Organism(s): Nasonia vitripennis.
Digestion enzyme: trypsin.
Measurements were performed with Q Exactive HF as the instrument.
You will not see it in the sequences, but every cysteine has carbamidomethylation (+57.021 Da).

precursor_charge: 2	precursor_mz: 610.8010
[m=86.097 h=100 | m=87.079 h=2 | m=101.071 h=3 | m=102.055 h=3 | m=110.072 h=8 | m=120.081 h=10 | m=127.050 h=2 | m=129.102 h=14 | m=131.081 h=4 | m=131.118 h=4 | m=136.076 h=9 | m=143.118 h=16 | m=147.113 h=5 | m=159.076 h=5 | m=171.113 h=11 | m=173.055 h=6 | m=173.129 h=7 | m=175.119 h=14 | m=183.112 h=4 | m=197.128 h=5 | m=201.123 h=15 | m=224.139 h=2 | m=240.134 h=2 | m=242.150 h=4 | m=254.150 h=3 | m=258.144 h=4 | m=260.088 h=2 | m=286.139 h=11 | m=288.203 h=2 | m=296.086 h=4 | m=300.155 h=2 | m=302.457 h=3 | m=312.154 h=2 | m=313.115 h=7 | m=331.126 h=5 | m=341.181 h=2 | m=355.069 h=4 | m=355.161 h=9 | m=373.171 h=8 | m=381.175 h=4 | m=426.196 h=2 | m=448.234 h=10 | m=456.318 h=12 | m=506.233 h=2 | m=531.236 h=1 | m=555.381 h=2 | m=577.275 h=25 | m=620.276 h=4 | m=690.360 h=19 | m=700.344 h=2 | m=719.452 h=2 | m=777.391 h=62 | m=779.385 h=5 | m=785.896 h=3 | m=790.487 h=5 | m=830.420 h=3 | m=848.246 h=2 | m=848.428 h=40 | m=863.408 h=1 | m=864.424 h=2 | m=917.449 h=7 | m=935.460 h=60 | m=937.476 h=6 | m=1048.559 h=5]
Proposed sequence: GDISASIECLR - 0.99
PTMs: only the fixed ones
Elemental formula: C49H85N15O19S
Monoisotopic mass: 1219.5867 Da
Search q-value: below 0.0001
Taxon: Nasonia vitripennis
Fragment annotation: y1 +R 175.119 | y2 +L 288.203 | y3 +C 448.234 | y4 +E 577.275 | y5 +I 690.360 | y6 +S 777.391 | y7 +A 848.428 | y8 +S 935.460 | b2 +GD 173.055 | b3 +I 286.139 | b4 +S 373.171 | b6 +AS 531.236 | y7-H2O 830.420 | y8-H2O 917.449 | b4-H2O 355.161 | b5-H2O 426.196 | a3 258.144 | int(SA-CO) 131.081 | int(SA) 159.076 | int(IS-CO) 173.129 | int(IS-H2O) 183.112 | int(IS) 201.123 | L/I immonium 86.097 | E immonium 102.055